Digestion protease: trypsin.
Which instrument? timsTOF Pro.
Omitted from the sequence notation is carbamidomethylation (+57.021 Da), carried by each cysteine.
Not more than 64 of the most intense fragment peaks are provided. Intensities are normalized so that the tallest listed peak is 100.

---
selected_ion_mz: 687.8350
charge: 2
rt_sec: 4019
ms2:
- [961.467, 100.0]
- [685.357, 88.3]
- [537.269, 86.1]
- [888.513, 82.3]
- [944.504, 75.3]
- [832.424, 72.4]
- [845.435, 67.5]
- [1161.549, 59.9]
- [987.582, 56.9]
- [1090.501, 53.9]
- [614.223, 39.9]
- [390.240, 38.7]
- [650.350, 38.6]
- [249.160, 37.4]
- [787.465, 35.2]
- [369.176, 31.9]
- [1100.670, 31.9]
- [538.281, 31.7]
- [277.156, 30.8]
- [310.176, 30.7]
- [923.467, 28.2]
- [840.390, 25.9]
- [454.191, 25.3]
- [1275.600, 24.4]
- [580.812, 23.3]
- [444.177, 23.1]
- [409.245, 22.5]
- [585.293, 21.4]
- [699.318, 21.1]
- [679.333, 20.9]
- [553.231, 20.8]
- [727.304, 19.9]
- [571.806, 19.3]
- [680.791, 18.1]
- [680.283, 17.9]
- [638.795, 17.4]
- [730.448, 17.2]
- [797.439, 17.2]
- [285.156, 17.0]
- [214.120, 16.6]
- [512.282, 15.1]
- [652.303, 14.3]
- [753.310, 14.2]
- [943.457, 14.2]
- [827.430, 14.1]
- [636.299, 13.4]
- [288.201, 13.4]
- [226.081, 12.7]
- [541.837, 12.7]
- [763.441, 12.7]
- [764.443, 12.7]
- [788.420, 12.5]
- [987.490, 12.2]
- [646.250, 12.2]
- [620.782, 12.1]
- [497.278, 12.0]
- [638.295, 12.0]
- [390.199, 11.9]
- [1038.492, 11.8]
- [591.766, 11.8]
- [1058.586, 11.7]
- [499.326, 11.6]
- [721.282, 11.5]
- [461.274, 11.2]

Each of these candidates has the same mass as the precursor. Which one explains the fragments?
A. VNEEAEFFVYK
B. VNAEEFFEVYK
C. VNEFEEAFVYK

VNAEEFFEVYK (B). b and y ions matched: 7 for A, 12 for B and 6 for C.

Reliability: firm
Fragment ions:
ion	m/z
y7	961.467
y5	685.357
y6	832.424
y9	1161.549
y8	1090.501
y4	538.281
y2	310.176
y10	1275.600
y3	409.245
EEFF internal	553.231
y10 2+ M+1	638.795
b3	285.156
b2	214.120
y7-H2O	943.457
y10 2+	638.295